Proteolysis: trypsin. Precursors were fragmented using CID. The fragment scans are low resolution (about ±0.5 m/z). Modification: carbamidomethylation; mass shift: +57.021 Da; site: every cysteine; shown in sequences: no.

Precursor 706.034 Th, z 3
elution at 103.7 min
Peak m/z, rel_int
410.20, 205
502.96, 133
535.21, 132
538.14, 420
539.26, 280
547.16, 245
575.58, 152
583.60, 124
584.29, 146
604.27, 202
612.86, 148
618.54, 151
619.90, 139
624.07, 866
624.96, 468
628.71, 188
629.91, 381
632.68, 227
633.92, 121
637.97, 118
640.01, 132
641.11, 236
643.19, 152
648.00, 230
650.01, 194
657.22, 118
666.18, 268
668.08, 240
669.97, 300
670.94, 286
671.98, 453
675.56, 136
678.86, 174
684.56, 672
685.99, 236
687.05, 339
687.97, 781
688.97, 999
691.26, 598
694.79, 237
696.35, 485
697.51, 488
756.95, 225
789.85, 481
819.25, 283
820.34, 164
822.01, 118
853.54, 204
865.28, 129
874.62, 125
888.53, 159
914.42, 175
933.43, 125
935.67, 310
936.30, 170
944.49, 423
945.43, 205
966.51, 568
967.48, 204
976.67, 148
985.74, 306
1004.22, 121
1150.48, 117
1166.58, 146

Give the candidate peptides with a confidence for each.
1. IDPLVSDLLSMLQSGDDAVK (0.99)

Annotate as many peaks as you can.
y5+ at 547.16; y6+ at 604.27; y7+ at 691.26; y8+ at 819.25; y8++ at 410.20; y11+ at 1150.48; y11++ at 575.58; y12++ at 632.68; y13++ at 688.97; y15++ at 789.85; y18++ at 944.49; b5+ at 538.14; b8+ at 853.54; b9+ at 966.51; b14++ at 756.95; b19++ at 985.74; y9-H2O+ at 914.42; b18++ or y18-H2O++ at 935.67; y8+ 13C at 820.34; b9+ 13C at 967.48

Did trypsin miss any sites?
No missed sites.

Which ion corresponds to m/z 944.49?
What appears at m/z 944.49 is y18++, namely the last 18 residues (PLVSDLLSMLQSGDDAVK), charge 2+.